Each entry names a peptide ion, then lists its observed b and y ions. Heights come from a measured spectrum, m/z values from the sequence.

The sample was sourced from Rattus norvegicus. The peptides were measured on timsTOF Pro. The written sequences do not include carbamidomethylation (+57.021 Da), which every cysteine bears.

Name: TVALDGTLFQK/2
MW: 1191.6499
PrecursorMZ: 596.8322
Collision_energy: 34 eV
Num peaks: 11
201.12 252 b2
272.16 752 b3
275.17 453 y2
422.24 479 y3
535.32 278 y4
636.37 345 y5
658.34 371 b7
693.39 716 y6
808.42 891 y7
921.50 221 y8
992.54 999 y9

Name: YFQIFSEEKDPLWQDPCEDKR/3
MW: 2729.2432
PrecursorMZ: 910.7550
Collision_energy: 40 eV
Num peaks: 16
303.21 521 y2
402.69 847 y6^2
439.20 640 b3
552.28 630 b4
617.27 999 y9^2
699.35 576 b5
707.31 847 y5
804.37 662 y6
919.39 152 y7
963.95 847 b15^2
1016.46 195 y16^2
1089.99 847 y17^2
1146.53 565 y18^2
1172.56 966 b9
1210.56 326 y19^2
1497.73 261 b12

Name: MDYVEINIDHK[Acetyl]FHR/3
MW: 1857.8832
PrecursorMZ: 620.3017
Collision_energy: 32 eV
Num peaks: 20
247.07 280 b2
315.18 334 y4^2
410.14 290 b3
441.22 232 y6^2
459.25 34 y3
497.76 228 y7^2
509.21 225 b4
554.79 191 y8^2
611.33 515 y9^2
629.35 218 y4
675.85 999 y10^2
725.38 682 y11^2
766.41 256 y5
806.92 297 y12^2
864.43 801 y13^2
881.44 307 y6
994.52 262 y7
1108.56 358 y8
1221.65 140 y9
1350.69 188 y10

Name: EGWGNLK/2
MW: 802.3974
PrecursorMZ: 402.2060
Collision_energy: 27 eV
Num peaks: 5
260.20 426 y2
374.24 434 y3
431.26 999 y4
617.34 669 y5
674.36 617 y6

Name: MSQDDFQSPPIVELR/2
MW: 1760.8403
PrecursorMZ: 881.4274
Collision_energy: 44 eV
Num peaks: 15
417.25 566 y3
462.17 473 b4
516.31 733 y4
577.19 300 b5
629.40 306 y5
724.26 619 b6
726.45 326 y6
823.50 999 y7
852.32 193 b7
910.54 879 y8
939.35 320 b8
1038.59 633 y9
1185.66 420 y10
1300.69 73 y11
1415.72 273 y12

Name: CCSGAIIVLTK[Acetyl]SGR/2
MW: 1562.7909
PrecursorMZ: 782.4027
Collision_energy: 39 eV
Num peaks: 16
408.10 373 b3
465.12 78 b4
489.28 421 y4
536.16 367 b5
590.33 283 y5
649.24 235 b6
703.41 999 y6
762.33 415 b7
802.48 427 y7
861.40 415 b8
915.56 752 y8
1028.65 235 y9
1075.53 120 b10
1099.68 319 y10
1156.70 325 y11
1243.74 271 y12

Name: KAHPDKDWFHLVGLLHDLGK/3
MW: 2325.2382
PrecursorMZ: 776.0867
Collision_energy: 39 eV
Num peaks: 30
317.22 321 y3
337.20 602 b3
432.25 219 y4
549.28 128 b5
563.28 312 b9^2
569.30 281 y5
601.36 231 y11^2
631.81 999 b10^2
674.89 518 y12^2
677.37 219 b6
682.39 228 y6
688.35 546 b11^2
737.88 356 b12^2
766.39 247 b13^2
767.93 337 y13^2
792.40 250 b7
795.47 81 y7
852.49 253 y8
879.48 231 b15^2
889.49 119 y15^2
948.01 212 b16^2
951.56 137 y9
995.53 528 y17^2
1005.52 321 b17^2
1062.06 197 b18^2
1064.06 109 y18^2
1064.65 197 y10
1090.57 169 b19^2
1125.55 187 b9
1201.71 131 y11

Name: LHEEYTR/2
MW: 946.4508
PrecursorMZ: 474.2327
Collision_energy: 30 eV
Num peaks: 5
439.23 414 y3
509.24 594 b4
568.27 999 y4
697.32 783 y5
834.37 441 y6

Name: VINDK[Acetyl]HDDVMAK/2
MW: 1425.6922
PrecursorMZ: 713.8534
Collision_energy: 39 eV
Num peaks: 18
218.15 999 y2
327.20 451 b3
349.19 950 y3
442.23 326 b4
448.26 513 y4
563.29 708 y5
612.34 361 b5
678.31 486 y6
749.39 825 b6
815.37 673 y7
864.42 347 b7
979.45 409 b8
985.48 603 y8
1078.52 166 b9
1100.50 132 y9
1209.56 166 b10
1214.55 562 y10
1280.59 347 b11

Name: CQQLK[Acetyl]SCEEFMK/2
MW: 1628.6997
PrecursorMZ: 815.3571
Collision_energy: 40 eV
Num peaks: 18
278.15 289 y2
289.10 433 b2
417.16 999 b3
425.22 258 y3
530.24 486 b4
554.26 471 y4
683.31 220 y5
700.34 327 b5
787.38 103 b6
843.34 270 y6
930.37 422 y7
947.41 103 b7
1076.45 103 b8
1100.48 369 y8
1205.49 84 b9
1213.56 251 y9
1341.62 182 y10
1483.60 171 b11

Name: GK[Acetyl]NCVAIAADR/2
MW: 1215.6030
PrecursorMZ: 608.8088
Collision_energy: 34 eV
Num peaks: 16
228.13 292 b2
290.15 268 y2
342.18 295 b3
361.18 299 y3
432.22 262 y4
502.21 259 b4
545.30 238 y5
601.28 140 b5
616.34 999 y6
672.31 158 b6
715.41 619 y7
785.40 134 b7
856.43 277 b8
875.44 554 y8
927.47 195 b9
989.48 524 y9

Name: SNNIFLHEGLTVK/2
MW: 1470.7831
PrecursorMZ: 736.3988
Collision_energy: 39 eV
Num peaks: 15
316.13 396 b3
429.21 396 b4
517.33 999 y5
576.28 335 b5
646.38 148 y6
783.44 563 y7
826.42 335 b7
896.52 342 y8
955.46 315 b8
1012.48 537 b9
1043.59 369 y9
1125.57 275 b10
1156.67 201 y10
1226.62 537 b11
1325.68 329 b12

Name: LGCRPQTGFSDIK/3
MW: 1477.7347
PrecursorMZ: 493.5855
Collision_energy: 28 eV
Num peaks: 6
487.24 505 b4
609.32 759 y5
666.35 397 y6
683.33 999 y12^2
767.39 650 y7
1219.55 614 b11